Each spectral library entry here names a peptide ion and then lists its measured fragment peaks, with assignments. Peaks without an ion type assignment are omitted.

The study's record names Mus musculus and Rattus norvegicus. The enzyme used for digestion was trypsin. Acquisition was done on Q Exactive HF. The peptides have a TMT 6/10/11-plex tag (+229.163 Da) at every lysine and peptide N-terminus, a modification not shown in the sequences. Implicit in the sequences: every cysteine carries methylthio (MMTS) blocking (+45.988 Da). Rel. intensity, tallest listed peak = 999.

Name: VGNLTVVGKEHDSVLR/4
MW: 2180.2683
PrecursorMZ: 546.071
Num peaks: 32
110.071 312 imm. H
112.086 46 imm. R-NH3
158.092 71 y1-NH3
175.118 284 y1
230.169 999 tag ion
253.092 45 internal-HD
271.175 62 y2-NH3
301.242 131 a1
329.237 201 b1
363.696 58 y6++
386.258 264 b2
415.284 45 internal-GK
456.929 139 y10+++
472.305 228 a3
474.300 223 y4
500.300 924 b3
514.352 87 internal-VGK
541.819 59 parent-NH3++++
544.327 64 internal-GKE
585.389 194 a4
589.327 124 y5
613.383 297 b4
635.356 362 y9++
643.394 47 internal-VGKE
684.890 569 y10++
696.419 196 b5-H2O
714.430 266 b5
726.387 55 y6
734.424 281 y11++
734.925 289 y11++ 13C
784.946 150 y12++
813.501 104 b6
Estimated confidence: secure

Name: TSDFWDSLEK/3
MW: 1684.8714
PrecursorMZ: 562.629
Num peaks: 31
120.080 202 imm. F
159.091 859 imm. W
173.127 150 internal-SL-CO
175.070 14 internal-SD-CO
201.122 14 internal-SL
203.065 27 internal-SD
215.138 13 internal-LE-CO
230.169 333 tag ion
243.132 12 internal-LE
302.111 61 internal-WD
303.221 44 a1
331.215 87 b1
376.273 495 y1
390.253 31 a2
418.247 67 b2
487.304 122 y2-H2O
505.315 913 y2
515.263 30 b3-H2O
533.274 999 b3
618.398 182 y3
652.347 97 a4
680.341 669 b4
687.419 15 y4-H2O
705.431 175 y4
802.447 40 y5-H2O
820.458 129 y5
838.426 39 a5
866.418 84 b5
981.446 215 b6
1050.468 159 b7-H2O
1068.479 106 b7
Estimated confidence: secure

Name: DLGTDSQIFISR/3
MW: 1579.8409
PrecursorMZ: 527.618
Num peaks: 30
112.087 40 imm. R-NH3
120.080 430 imm. F
158.091 122 y1-NH3
175.118 265 y1
216.096 89 internal-SQ
230.169 335 tag ion
233.163 294 internal-IF-CO
245.123 201 y2-NH3
261.158 138 internal-IF
262.149 203 y2
345.195 638 b1
375.233 297 y3
430.284 158 a2
458.278 308 b2
505.272 45 y4-NH3
515.300 436 b3
522.300 999 y4
588.353 88 a4
598.337 145 b4-H2O
616.347 220 b4
635.384 516 y5
731.373 570 b5
746.414 95 y6-NH3
763.441 80 y6
800.393 83 b6-H2O
818.405 101 b6
850.475 42 y7
918.468 55 a7
928.452 97 b7-H2O
946.462 256 b7
Estimated confidence: secure